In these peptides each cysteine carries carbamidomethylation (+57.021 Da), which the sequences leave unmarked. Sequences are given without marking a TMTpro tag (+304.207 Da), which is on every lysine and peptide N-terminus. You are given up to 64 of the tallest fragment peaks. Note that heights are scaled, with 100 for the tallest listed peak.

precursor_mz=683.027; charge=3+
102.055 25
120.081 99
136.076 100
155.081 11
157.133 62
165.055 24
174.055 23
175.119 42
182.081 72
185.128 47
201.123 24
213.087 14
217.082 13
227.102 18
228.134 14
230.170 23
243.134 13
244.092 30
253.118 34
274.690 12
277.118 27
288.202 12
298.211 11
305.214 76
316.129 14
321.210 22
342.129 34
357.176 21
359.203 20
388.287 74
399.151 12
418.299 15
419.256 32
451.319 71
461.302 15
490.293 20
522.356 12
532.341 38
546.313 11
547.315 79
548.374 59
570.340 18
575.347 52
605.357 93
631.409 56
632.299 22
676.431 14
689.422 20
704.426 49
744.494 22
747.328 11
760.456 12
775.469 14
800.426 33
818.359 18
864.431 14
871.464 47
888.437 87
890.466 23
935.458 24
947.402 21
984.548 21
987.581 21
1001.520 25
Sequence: NLVLAGDIEADASDSPR 90%
Chemical formula: C80[13C]7H144N22[15N]2O32 | Intensity explained: 19% | Backbone bonds with an ion: 11 of 16 | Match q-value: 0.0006 | Stretches of unproven order: A5-D7, A12-D14, S15-P16
Matched peaks:
- 305.214: cleaved tag
- 631.409: b3
- 175.119: y1
- 532.341: b2
- 419.256: b1
- 102.055: Imm-E
- 632.299: y6
- 744.494: b4
- 987.581: b7
- 947.402: y9
- 359.203: y3
- 818.359: y8
- 747.328: y7
Looks chimeric with: NAGPEDLIATEAM(ox)LQR [z=3] - b2 490.293, b3 547.315, b6 888.437, y8 935.458, b7 1001.520

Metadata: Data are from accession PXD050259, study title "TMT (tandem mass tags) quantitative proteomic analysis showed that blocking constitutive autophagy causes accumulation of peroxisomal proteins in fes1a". organism=Arabidopsis thaliana. The protease used was trypsin. Instrument used: Q Exactive HF. Fragmentation used: HCD.